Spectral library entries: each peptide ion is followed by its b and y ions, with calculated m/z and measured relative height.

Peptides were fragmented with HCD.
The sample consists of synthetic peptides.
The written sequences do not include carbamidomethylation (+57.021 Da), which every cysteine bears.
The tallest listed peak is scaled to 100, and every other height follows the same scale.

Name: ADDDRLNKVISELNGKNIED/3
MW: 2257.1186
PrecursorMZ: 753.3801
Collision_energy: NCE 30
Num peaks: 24
134.045 17 y1
187.071 10 b2
263.087 19 y2
464.728 21 b8^2
514.262 100 b9^2
570.804 50 b10^2
614.320 10 b11^2
675.331 21 y6
678.841 33 b12^2
735.383 21 b13^2
789.374 40 y7
792.405 21 b14^2
800.353 36 b7
884.963 33 b16^2
902.458 24 y8
928.448 48 b8
941.984 33 b17^2
998.527 24 b18^2
1027.517 17 b9
1031.500 12 y9
1063.048 10 b19^2
1118.532 38 y10
1140.601 10 b10
1231.616 19 y11

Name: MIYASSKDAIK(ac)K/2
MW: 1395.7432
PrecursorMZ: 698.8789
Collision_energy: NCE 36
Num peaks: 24
147.113 27 y1
245.132 100 b2
317.218 96 y2
372.734 2 y6^2
408.195 31 b3
416.250 2 y7^2
430.302 19 y3
459.766 21 y8^2
479.232 8 b4
495.285 20 y9^2
501.340 32 y4
576.817 37 y10^2
616.366 38 y5
633.359 6 y11^2
653.296 2 b6
744.461 18 y6
831.493 30 y7
896.418 9 b8
918.525 61 y8
967.455 11 b9
989.563 51 y9
1080.539 6 b10
1152.626 61 y10
1265.710 2 y11

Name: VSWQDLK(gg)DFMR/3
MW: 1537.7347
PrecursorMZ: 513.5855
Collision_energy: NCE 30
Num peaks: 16
175.119 29 y1
187.108 39 b2
306.159 16 y2
405.700 18 y5^2
453.228 50 y3
462.242 17 y6^2
519.755 7 y7^2
568.255 100 y4
583.785 24 y8^2
616.273 10 b5
676.824 49 y9^2
720.340 57 y10^2
810.393 52 y5
923.477 22 y6
1038.504 79 y7
1166.562 34 y8

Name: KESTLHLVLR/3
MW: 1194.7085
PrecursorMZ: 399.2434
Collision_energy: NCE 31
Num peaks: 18
175.119 30 y1
258.145 3 b2
288.203 16 y2
319.211 51 y5^2
348.687 11 b6^2
375.753 12 y6^2
387.271 61 y3
405.229 3 b7^2
426.277 9 y7^2
446.225 2 b4
469.793 30 y8^2
500.355 100 y4
534.314 28 y9^2
559.309 13 b5
637.414 40 y5
696.367 5 b6
750.498 9 y6
851.546 5 y7

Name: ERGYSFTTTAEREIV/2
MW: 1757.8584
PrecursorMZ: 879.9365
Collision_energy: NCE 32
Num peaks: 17
118.086 9 y1
286.151 32 b2
343.172 8 b3
516.314 18 y4
645.357 10 y5
700.334 52 b12^2
716.394 9 y6
764.855 42 b13^2
815.415 100 y14^2
821.397 50 b14^2
918.489 15 y8
942.432 16 b8
1019.537 37 y9
1166.605 17 y10
1243.559 23 b11
1253.637 21 y11
1473.722 29 y13

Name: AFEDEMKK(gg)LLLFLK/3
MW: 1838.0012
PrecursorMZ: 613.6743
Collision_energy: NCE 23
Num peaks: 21
219.113 24 b2
260.197 1 y2
348.155 4 b3
407.265 3 y3
494.831 2 y7^2
520.349 6 y4
547.253 3 b8^2
558.879 3 y8^2
592.225 2 b5
603.795 8 b9^2
624.399 4 y9^2
633.433 10 y5
660.337 4 b10^2
688.920 4 y10^2
716.879 3 b11^2
723.265 2 b6
746.434 22 y11^2
790.413 2 b12^2
810.955 100 y12^2
846.955 1 b13^2
884.489 8 y13^2

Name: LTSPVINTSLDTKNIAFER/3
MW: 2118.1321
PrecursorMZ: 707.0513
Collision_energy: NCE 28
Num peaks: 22
175.119 45 y1
215.139 91 b2
226.119 9 y3^2
302.171 7 b3
304.162 18 y2
451.230 53 y3
498.292 22 b5
522.267 94 y4
547.285 13 y9^2
611.376 10 b6
635.351 53 y5
697.867 29 y12^2
749.394 73 y6
754.889 59 y13^2
811.431 97 y14^2
860.965 20 y15^2
909.491 100 y16^2
953.007 90 y17^2
1003.531 23 y18^2
1093.564 17 y9
1508.770 32 y13
1621.854 12 y14

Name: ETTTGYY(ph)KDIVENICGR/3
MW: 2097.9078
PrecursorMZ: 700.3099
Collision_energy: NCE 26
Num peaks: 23
231.098 11 b2
232.140 11 y2
332.145 2 b3
392.171 33 y3
424.208 14 y7^2
505.255 18 y4
570.218 11 b9^2
619.298 64 y5
626.760 7 b10^2
676.294 11 b11^2
723.826 23 y11^2
748.341 98 y6
805.358 18 y12^2
833.868 100 y13^2
847.409 51 y7
884.392 49 y14^2
934.916 42 y15^2
960.493 2 y8
985.440 2 y16^2
1075.520 3 y9
1139.429 18 b9
1252.513 14 b10
1351.582 3 b11

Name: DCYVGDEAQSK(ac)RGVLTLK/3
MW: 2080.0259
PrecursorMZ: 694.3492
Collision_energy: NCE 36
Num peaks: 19
147.113 36 y1
260.197 22 y2
276.065 100 b2
361.245 21 y3
439.128 21 b3
474.329 10 y4
586.362 3 y10^2
621.880 13 y11^2
630.419 3 y6
686.401 22 y12^2
743.915 10 y13^2
772.426 70 y14^2
786.520 3 y7
821.960 43 y15^2
903.491 30 y16^2
1043.657 21 y9
1171.716 13 y10
1242.753 10 y11
1543.844 7 y14